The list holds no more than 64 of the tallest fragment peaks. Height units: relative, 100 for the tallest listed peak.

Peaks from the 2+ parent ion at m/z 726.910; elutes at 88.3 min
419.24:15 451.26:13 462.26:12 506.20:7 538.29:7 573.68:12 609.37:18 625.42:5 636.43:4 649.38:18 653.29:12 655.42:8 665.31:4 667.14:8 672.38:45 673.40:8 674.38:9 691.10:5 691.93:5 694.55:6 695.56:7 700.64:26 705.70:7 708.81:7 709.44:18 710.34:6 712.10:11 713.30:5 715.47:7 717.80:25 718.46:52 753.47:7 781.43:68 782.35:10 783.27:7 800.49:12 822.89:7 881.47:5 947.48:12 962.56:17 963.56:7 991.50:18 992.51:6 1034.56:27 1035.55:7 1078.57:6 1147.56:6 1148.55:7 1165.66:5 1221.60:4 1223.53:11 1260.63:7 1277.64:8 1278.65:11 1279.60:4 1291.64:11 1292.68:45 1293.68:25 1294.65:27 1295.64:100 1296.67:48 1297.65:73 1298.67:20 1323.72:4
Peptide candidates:
1. (+304.21)-NSFQPISSLR (0.99)
Modifications: a TMTpro tag on the N-terminus
Calculated monoisotopic mass: 1451.8057 Da
Matched intensity: 35%
Bond coverage: 8 of 9
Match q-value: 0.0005
From protein: RNA-binding protein 10 (RBM10, P98175)
Residues: 671-680
Taxon: Homo sapiens
Neutral mass: 1451.805 Da
Stretches of unproven order: P5-I6
Annotation:
b1: 419.24
y4: 462.26
b2: 506.20
a3: 625.42
b3-17: 636.43
b3: 653.29
y6-17: 655.42
y6: 672.38
y6 isotope: 673.40
parent-18^2: 717.80
a4: 753.47
b4: 781.43
b4 isotope: 782.35
y7: 800.49
y8: 947.48
b6: 991.50
b6 isotope: 992.51
y9: 1034.56
y9 isotope: 1035.55
b7: 1078.57
b8-18: 1147.56
b8-17: 1148.55
b8: 1165.66
b9-18: 1260.63
b9: 1278.65
b9 isotope: 1279.60

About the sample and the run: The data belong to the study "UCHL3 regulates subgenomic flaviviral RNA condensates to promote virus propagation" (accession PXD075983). Source species: Homo sapiens. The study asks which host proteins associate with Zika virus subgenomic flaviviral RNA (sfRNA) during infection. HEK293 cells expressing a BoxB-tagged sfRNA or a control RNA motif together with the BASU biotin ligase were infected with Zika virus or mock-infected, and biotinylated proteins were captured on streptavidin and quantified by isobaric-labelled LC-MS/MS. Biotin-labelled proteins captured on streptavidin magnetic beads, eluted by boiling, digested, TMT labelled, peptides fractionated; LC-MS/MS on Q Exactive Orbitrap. Digest: trypsin. Fragmentation was carried out by CID, with Q Exactive HF as the instrument. Low-resolution MS/MS; allow 0.5 m/z on fragment masses.